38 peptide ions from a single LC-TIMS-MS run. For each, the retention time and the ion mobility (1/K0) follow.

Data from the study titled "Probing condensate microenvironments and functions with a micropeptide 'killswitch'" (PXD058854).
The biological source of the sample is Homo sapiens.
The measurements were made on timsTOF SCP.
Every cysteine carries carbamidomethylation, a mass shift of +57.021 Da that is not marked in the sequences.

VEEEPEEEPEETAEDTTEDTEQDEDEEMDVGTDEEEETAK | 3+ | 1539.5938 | 31.9 min | 1.229
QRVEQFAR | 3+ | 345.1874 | 13.1 min | 0.704
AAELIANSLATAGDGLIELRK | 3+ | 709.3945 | 49.5 min | 0.998
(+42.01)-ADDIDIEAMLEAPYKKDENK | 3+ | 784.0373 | 49.8 min | 0.960
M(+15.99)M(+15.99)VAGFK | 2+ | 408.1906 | 27.2 min | 0.732
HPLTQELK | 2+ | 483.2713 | 15.0 min | 0.824
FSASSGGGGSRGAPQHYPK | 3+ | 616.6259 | 12.8 min | 0.921
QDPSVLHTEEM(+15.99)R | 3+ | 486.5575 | 20.8 min | 0.778
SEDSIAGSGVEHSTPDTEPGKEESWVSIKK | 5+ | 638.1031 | 28.3 min | 0.913
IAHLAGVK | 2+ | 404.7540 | 15.1 min | 0.757
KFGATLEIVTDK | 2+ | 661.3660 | 32.3 min | 0.951
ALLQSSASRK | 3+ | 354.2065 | 12.8 min | 0.667
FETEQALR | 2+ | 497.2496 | 19.8 min | 0.819
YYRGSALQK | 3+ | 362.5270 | 12.3 min | 0.679
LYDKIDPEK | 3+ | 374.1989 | 18.1 min | 0.727
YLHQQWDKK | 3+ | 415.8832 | 12.9 min | 0.692
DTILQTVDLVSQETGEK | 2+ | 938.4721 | 49.2 min | 1.131
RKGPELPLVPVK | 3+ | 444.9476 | 30.0 min | 0.820
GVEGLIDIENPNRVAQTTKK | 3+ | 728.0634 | 33.7 min | 0.979
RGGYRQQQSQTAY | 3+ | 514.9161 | 11.5 min | 0.746
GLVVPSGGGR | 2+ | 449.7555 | 20.4 min | 0.766
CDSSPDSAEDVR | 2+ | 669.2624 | 12.7 min | 0.932
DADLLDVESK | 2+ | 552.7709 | 30.7 min | 0.852
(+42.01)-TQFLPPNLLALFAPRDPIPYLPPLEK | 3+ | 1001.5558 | 64.7 min | 1.199
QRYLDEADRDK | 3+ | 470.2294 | 12.8 min | 0.749
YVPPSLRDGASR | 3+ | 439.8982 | 18.8 min | 0.762
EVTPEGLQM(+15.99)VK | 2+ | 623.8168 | 31.0 min | 0.929
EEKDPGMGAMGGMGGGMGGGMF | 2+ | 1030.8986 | 44.1 min | 1.181
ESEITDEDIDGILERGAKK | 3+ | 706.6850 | 36.4 min | 0.913
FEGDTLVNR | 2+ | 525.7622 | 22.7 min | 0.842
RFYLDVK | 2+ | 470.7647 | 27.1 min | 0.832
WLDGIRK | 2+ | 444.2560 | 23.1 min | 0.810
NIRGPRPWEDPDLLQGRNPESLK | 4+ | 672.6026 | 34.5 min | 0.923
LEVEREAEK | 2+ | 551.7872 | 12.7 min | 0.868
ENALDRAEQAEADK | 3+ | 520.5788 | 18.8 min | 0.803
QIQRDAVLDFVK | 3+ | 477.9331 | 36.0 min | 0.767
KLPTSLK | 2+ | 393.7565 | 16.3 min | 0.763
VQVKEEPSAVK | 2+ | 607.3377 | 13.6 min | 0.915